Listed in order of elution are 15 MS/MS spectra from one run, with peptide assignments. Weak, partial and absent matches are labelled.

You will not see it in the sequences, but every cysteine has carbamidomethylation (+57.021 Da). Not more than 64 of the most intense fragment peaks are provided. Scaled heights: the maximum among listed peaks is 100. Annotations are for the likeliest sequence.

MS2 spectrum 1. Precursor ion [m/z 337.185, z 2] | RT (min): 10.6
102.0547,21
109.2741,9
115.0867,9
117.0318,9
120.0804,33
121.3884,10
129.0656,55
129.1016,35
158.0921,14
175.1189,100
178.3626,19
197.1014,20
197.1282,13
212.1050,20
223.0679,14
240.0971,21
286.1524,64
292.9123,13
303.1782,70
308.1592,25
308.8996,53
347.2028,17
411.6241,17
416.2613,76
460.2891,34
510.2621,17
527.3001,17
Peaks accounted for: -
Peptide: no peptide assigned
Observed mass: 672.355 Da

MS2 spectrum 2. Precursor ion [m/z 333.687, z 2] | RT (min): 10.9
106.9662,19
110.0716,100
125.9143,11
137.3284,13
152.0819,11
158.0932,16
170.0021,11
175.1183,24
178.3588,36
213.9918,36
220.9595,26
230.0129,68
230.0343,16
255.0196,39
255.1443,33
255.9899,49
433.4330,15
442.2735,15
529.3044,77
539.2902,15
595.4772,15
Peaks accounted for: -
Peptide: no confident match
Observed mass: 665.359 Da

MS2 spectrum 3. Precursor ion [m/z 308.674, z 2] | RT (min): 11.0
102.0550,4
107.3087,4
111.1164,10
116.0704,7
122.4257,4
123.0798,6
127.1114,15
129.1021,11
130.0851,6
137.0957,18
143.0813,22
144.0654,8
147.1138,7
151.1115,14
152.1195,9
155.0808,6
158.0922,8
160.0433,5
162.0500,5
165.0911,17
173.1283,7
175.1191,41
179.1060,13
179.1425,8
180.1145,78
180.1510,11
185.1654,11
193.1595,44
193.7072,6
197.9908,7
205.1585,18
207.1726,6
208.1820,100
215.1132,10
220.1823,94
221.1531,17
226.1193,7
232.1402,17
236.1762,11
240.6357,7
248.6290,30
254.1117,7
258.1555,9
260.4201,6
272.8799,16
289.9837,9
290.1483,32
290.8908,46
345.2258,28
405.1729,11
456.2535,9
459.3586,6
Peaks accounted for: -
Peptide: no peptide assigned
Observed mass: 615.333 Da

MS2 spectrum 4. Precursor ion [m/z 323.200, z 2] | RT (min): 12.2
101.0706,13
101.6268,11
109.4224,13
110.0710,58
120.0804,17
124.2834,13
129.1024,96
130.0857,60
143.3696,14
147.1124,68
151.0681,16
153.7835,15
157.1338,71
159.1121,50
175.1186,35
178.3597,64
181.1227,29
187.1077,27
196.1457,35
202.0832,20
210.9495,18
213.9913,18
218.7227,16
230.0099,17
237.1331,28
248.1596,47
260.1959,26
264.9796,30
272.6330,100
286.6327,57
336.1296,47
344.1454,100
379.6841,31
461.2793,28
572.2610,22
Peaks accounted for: -
Peptide: unidentified
Observed mass: 644.385 Da

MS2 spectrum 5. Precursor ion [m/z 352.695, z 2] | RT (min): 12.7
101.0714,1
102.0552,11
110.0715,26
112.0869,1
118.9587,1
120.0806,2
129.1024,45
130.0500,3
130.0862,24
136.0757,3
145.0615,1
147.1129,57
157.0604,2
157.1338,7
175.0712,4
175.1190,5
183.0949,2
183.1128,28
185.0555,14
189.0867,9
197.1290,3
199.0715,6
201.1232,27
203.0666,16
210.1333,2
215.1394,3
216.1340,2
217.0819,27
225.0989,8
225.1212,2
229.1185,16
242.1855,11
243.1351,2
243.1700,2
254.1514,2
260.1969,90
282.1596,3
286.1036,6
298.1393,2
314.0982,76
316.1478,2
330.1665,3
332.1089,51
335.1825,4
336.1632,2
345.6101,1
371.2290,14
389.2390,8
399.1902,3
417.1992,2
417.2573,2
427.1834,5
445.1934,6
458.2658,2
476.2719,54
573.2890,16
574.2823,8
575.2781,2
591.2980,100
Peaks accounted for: -
Peptide: unassigned
Observed mass: 703.375 Da

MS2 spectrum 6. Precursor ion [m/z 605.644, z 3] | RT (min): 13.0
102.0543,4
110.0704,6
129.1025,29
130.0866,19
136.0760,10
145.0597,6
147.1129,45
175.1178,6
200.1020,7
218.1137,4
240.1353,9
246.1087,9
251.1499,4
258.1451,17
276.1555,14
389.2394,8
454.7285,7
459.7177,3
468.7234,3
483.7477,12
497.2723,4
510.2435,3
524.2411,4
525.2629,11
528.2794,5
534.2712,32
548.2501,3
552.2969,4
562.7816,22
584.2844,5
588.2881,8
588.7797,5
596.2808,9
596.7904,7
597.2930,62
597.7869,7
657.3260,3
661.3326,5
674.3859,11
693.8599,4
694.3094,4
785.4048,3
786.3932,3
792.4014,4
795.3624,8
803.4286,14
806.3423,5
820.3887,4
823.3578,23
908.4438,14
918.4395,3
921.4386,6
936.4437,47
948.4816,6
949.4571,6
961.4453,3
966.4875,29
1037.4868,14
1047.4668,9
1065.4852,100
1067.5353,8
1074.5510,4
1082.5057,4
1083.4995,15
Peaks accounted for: -
Peptide: unknown
Observed mass: 1813.910 Da
Several fragments fit a peptide of similar m/z: SGTYERELEK [z=2] - 145.0597 b2+ | 147.1129 y1+ | 246.1087 b3+ | 276.1555 y2+ | 389.2394 y3+ | 674.3859 y5+ | 803.4286 y6+ | 823.3578 b7+ | 936.4437 b8+ | 966.4875 y7+ | 1065.4852 b9+ | 1067.5353 y8+

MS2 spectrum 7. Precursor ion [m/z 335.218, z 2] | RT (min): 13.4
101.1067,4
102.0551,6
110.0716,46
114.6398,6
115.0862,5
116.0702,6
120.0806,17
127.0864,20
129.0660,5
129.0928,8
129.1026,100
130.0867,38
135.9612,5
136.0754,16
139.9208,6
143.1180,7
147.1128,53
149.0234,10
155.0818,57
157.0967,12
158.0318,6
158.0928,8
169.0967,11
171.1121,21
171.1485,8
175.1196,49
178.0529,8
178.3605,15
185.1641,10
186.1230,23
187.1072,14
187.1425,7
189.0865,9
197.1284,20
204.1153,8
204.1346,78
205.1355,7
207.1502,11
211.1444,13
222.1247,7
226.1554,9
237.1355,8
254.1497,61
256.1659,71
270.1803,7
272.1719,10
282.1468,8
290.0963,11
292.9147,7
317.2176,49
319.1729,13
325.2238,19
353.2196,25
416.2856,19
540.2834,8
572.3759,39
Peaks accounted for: -
Peptide: unidentified
Observed mass: 668.421 Da

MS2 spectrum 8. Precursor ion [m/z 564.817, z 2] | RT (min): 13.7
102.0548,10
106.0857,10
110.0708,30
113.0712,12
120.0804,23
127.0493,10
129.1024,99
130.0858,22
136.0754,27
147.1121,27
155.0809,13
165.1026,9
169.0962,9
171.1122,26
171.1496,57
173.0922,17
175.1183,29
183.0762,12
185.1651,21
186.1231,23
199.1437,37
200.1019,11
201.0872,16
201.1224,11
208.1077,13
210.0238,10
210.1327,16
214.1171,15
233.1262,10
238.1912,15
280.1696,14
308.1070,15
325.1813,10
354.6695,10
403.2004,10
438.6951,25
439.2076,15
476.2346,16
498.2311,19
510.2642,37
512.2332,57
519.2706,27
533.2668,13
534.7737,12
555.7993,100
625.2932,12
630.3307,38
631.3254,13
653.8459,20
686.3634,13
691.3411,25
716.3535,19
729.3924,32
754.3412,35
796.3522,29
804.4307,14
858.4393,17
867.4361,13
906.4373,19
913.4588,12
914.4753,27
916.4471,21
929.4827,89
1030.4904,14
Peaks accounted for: -
Peptide: unassigned
Observed mass: 1127.619 Da

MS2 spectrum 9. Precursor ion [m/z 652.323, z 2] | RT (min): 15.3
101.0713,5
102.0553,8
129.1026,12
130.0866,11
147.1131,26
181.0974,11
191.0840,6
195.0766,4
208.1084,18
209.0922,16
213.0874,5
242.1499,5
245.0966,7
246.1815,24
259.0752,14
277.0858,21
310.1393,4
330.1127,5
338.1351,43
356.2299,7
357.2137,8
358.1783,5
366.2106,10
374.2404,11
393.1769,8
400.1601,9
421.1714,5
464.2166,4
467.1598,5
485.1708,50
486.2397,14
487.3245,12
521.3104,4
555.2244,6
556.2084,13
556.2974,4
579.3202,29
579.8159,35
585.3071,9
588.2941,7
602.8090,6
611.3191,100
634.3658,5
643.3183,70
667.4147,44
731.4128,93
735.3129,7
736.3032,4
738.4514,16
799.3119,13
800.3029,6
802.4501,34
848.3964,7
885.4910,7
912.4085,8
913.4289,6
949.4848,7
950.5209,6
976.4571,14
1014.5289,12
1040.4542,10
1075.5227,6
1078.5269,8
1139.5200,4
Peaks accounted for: 147.1131 y1+ +K | 246.1815 y2+ +V | 374.2404 y3+ +Q | 487.3245 y4+ +L | 634.3658 y5+ +M(+15.99) | 731.4128 y6+ +P | 366.2106 y6++ | 802.4501 y7+ +A | 949.4848 y8+ +M(+15.99) | 1078.5269 y9+ +E | 588.2941 y10++ +P | 129.1026 y1-H2O+ | 130.0866 y1-NH3+ | 356.2299 y3-H2O+ | 357.2137 y3-NH3+ | 667.4147 y6-CH4SO+ | 738.4514 y7-CH4SO+ | 885.4910 y8-CH4SO+ | 1014.5289 y9-CH4SO+ | 556.2974 y10-CH4SO++ | 208.1084 b2-H2O+ | 209.0922 b2-NH3+ | 338.1351 b3-NH3+ | 485.1708 b4-NH3+ | 555.2244 b5-H2O+ | 556.2084 b5-NH3+ | 799.3119 b7-H2O+ | 800.3029 b7-NH3+ | 1040.4542 b9-H2O+ | 1139.5200 b10-H2O+ | 101.0713 a1+ | 643.3183 prec-H2O++ | 242.1499 int. LQ | 245.0966 int. PM(+15.99) | 259.0752 int. EM(+15.99)-H2O | 277.0858 int. EM(+15.99) | 358.1783 int. PM(+15.99)L | 486.2397 int. PM(+15.99)LQ | 585.3071 int. PM(+15.99)LQV | 102.0553 immonium E
Peptide: QPEM(+15.99)APM(+15.99)LQVK 99%
Molecular formula: C55H94N14O18S2
Monoisotopic mass: 1302.6312 Da
Bonds covered: 10 of 10
Observed mass: 1302.631 Da
Residues whose order the peaks leave open: none

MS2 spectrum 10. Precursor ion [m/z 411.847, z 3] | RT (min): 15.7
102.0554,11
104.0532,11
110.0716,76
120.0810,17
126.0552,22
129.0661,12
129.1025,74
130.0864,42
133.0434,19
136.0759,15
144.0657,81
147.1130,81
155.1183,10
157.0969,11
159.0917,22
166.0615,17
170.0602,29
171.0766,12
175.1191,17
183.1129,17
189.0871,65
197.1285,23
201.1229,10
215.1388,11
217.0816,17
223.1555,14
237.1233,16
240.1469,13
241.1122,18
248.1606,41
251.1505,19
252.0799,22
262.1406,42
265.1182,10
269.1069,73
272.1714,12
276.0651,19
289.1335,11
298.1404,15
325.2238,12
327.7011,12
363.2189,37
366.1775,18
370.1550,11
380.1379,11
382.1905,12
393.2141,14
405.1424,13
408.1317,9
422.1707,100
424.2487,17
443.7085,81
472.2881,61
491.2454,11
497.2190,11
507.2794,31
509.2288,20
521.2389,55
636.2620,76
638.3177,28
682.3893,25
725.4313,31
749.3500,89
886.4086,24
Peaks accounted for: 147.1130 y1+ +K | 262.1406 y2+ +D | 422.1707 y3+ +C | 521.2389 y4+ +V | 636.2620 y5+ +D | 749.3500 y6+ +L | 886.4086 y7+ +H | 443.7085 y7++ | 509.2288 y8++ +M | 217.0816 b2+ +DT | 129.1025 y1-H2O+ | 130.0864 y1-NH3+ | 405.1424 y3-NH3+ | 366.1775 y6-H2O++ | 189.0871 a2+ | 223.1555 int. HL-CO | 241.1122 int. MH-CO | 251.1505 int. HL | 269.1069 int. MH | 276.0651 int. CD | 370.1550 int. TMH | 382.1905 int. MHL | 497.2190 int. MHLD | 104.0532 immonium M | 110.0716 immonium H | 133.0434 immonium C(cam)
Peptide: DTMHLDVCDK 99%
Molecular formula: C49H80N14O19S2
Monoisotopic mass: 1232.5166 Da
Bonds covered: 8 of 9
Observed mass: 1232.519 Da
Residues whose order the peaks leave open: D1-T2

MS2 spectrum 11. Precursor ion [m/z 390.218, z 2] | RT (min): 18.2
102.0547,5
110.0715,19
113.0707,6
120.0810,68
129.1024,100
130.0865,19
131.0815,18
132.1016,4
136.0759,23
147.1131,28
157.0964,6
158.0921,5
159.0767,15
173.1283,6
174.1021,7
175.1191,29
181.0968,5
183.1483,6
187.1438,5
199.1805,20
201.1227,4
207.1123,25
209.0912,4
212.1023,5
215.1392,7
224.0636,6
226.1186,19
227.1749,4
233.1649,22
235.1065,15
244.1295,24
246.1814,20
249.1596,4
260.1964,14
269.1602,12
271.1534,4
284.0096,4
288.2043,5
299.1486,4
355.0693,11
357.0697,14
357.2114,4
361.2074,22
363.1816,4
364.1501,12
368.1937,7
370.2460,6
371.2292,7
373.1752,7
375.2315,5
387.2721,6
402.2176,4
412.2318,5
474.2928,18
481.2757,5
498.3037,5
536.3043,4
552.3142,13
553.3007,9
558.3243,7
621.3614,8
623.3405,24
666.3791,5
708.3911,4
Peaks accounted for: -
Peptide: no peptide assigned
Observed mass: 778.421 Da

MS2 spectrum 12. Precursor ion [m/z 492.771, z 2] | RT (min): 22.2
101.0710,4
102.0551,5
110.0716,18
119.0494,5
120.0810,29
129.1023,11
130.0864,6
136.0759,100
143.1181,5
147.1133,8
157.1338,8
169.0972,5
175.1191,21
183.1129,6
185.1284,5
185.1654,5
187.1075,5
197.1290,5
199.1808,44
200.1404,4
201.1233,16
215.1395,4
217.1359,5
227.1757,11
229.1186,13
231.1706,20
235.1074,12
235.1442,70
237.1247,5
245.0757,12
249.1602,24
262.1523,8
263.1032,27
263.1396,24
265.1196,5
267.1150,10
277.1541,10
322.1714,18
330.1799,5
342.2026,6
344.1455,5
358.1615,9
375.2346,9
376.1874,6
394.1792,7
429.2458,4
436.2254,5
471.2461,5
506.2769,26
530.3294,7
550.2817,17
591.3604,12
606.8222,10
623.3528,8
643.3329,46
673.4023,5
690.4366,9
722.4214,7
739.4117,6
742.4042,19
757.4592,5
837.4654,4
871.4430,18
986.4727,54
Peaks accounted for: -
Peptide: no reliable match
Observed mass: 983.527 Da

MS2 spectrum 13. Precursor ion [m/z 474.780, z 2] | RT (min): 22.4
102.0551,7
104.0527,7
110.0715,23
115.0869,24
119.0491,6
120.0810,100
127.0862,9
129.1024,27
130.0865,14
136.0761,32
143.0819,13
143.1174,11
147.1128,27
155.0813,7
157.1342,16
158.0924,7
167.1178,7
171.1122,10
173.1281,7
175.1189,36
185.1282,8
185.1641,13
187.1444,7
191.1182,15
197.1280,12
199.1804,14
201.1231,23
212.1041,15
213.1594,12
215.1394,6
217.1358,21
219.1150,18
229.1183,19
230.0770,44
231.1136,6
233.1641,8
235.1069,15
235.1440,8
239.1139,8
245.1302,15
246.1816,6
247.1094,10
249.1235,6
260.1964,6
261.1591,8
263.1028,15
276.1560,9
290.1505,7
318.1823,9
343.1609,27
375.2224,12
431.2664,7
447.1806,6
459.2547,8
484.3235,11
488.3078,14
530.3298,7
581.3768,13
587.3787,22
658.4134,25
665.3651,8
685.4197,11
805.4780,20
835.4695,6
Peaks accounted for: 147.1128 y1+ +K | 276.1560 y2+ +E | 375.2224 y3+ +V | 488.3078 y4+ +L | 587.3787 y5+ +V | 658.4134 y6+ +A | 805.4780 y7+ +F | 143.0819 b2+ +AA | 290.1505 b3+ +F | 129.1024 y1-H2O+ | 130.0865 y1-NH3+ | 115.0869 a2+ | 318.1823 int. FAV | 431.2664 int. FAVL | 102.0551 immonium E | 120.0810 immonium F
Peptide: AAFAVLVEK picked at isotope +1 90%
Molecular formula: C45H74N10O12
Monoisotopic mass: 946.5488 Da
Bonds covered: 7 of 8
Observed mass: 947.545 Da (M+1 peak)
Residues whose order the peaks leave open: none

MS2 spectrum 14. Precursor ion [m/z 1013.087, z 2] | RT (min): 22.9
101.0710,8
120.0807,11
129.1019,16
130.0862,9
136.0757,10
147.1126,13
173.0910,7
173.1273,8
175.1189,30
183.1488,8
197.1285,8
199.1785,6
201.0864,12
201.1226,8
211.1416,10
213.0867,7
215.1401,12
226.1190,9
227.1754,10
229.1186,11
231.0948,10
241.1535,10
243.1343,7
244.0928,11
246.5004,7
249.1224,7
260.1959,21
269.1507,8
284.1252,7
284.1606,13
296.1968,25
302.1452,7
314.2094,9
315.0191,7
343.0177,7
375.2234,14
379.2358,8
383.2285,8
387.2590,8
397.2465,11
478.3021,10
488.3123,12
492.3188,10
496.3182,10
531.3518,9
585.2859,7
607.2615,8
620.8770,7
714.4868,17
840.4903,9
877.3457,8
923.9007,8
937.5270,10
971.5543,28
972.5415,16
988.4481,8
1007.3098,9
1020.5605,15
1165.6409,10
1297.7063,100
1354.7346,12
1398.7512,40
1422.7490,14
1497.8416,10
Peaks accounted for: 175.1189 y1+ +R | 971.5543 y9+ | 1297.7063 y12+ +PQT | 1398.7512 y13+ +T | 1497.8416 y14+ +V | 227.1754 b2+ +LL | 314.2094 b3+ +S | 296.1968 b3-H2O+ | 199.1785 a2+ | 585.2859 int. PSSAIE | 101.0710 immonium Q
Peptide: LLSLTVTPQTPSSAIELVR 90%
Molecular formula: C90H157N23O29
Monoisotopic mass: 2024.1518 Da
Bonds covered: 7 of 18
Observed mass: 2024.159 Da
Residues whose order the peaks leave open: L4-T5, P8-T10, P11-V18

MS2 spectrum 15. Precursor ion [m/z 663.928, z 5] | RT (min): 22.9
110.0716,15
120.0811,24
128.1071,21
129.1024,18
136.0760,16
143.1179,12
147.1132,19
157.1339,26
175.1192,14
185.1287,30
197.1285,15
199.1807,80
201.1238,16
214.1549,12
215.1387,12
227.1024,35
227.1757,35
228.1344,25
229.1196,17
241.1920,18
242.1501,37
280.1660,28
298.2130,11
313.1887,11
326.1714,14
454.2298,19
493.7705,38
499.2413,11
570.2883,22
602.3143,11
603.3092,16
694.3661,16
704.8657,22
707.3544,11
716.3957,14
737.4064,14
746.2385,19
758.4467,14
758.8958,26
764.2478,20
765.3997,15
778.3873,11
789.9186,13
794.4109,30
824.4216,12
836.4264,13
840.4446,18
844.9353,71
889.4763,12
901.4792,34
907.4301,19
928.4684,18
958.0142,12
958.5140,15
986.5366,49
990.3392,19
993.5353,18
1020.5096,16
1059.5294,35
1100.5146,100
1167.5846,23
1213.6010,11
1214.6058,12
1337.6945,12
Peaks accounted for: 147.1132 y1+ +K | 824.4216 y7+ | 758.8958 y13++ | 794.4109 y14++ +A | 844.9353 y15++ +T | 901.4792 y16++ +L | 958.0142 y17++ +L | 993.5353 y18++ +A | 764.2478 b7+ | 990.3392 b9+ +PE | 129.1024 y1-H2O+ | 836.4264 y15-NH3++ | 746.2385 b7-H2O+ | 298.2130 int. IAL | 313.1887 int. QIA | 326.1714 int. PEV | 454.2298 int. PEVQ | 110.0716 immonium H | 120.0811 immonium F | 958.5140 y17++ isotope
Peptide: CENDTGSPEVQIALLTASINHLQGHFQAHK 90%
Molecular formula: C142H223N43O47S
Monoisotopic mass: 3314.6102 Da
Bonds covered: 10 of 29
Observed mass: 3314.604 Da
Residues whose order the peaks leave open: C1-S7, P8-E9, V10-I12, S18-Q23, G24-H29

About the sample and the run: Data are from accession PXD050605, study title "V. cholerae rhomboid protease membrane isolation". Sample species: Vibrio cholerae O1 biovar El Tor str. N16961. Membrane fractions of Vibrio cholerae wild type, a glpG deletion mutant and an rssP insertion mutant were compared by label-free proteomics. The aim was to find proteins that need the rhomboid proteases GlpG or RssP for membrane localization. Conditions of this sample: strain: N16961; material: membrane fraction; fraction: gel band 10. The peptides come from proteins digested with trypsin. Instrument: Orbitrap Fusion Lumos.